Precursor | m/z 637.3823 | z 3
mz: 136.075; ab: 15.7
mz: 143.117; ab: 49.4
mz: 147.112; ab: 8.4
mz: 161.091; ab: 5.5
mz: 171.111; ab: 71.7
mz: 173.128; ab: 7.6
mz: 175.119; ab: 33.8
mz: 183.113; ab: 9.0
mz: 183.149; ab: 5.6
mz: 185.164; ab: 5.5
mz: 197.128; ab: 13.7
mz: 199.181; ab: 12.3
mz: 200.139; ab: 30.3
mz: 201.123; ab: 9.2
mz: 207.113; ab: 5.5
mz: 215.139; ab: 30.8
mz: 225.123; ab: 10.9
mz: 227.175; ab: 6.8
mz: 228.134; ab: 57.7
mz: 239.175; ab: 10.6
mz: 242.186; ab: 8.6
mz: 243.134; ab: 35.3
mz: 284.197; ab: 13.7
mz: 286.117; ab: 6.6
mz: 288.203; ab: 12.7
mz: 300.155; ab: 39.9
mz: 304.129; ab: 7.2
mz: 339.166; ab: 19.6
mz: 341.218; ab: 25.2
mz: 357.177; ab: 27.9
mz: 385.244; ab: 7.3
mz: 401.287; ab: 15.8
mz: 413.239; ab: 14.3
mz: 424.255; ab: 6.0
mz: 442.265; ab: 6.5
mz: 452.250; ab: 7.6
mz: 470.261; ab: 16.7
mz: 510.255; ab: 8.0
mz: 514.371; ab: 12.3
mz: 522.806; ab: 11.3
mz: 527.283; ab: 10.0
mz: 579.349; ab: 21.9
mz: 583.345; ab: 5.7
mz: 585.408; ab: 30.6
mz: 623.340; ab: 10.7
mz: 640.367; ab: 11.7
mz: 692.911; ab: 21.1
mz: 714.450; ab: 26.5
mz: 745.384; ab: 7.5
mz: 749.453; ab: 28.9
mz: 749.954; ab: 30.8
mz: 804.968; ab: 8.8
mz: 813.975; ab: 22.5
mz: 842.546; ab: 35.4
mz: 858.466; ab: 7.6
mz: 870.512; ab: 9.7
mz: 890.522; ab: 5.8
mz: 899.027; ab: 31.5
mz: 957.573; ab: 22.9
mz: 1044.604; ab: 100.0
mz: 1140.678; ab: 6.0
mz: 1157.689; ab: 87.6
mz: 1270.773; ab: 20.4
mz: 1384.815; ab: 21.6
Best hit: IGLELNIISDKEALLLR
Probability correct: 99%
Alternative assignments: nothing close
PTMs: none; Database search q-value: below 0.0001; From protein: Acyl-coenzyme A dehydrogenase (fadE, B6EJU8); Residues: 764-780
Fragment assignments:
a2: 143.117
b2: 171.111
int(IS-CO): 173.128
y1: 175.119
int(IS-H2O): 183.113
int(II-CO): 199.181
int(LN-CO): 200.139
int(IS): 201.123
int(LE-CO): 215.139
int(LE-H2O): 225.123
int(II): 227.175
int(LN): 228.134
int(LE): 243.134
b3: 284.197
y2: 288.203
int(GLE): 300.155
int(ELN-H2O): 339.166
int(LNI): 341.218
int(ELN): 357.177
a4: 385.244
y3: 401.287
b4: 413.239
int(KEAL): 442.265
int(LELN): 470.261
y4: 514.371
y9²⁺: 522.806
y10²⁺: 579.349
y5: 585.408
b6-NH3: 623.340
b6: 640.367
y12²⁺: 692.911
y6: 714.450
y13²⁺: 749.453
y13²⁺ M+1: 749.954
y14-H2O²⁺: 804.968
y14²⁺: 813.975
y7: 842.546
y15²⁺: 870.512
y16-NH3²⁺: 890.522
y16²⁺: 899.027
y8: 957.573
y9: 1044.604
y10: 1157.689
y11: 1270.773
y12: 1384.815

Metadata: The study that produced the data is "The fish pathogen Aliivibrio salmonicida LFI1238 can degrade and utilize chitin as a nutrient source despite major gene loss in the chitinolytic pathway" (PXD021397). Sample species: Aliivibrio salmonicida LFI1238. Sample conditions: strain: LFI1238; medium: minimal medium with 1% beta-chitin as sole carbon source; time: mid-exponential phase. Proteolysis: trypsin. Fragment spectra were generated by HCD and measured on Q Exactive.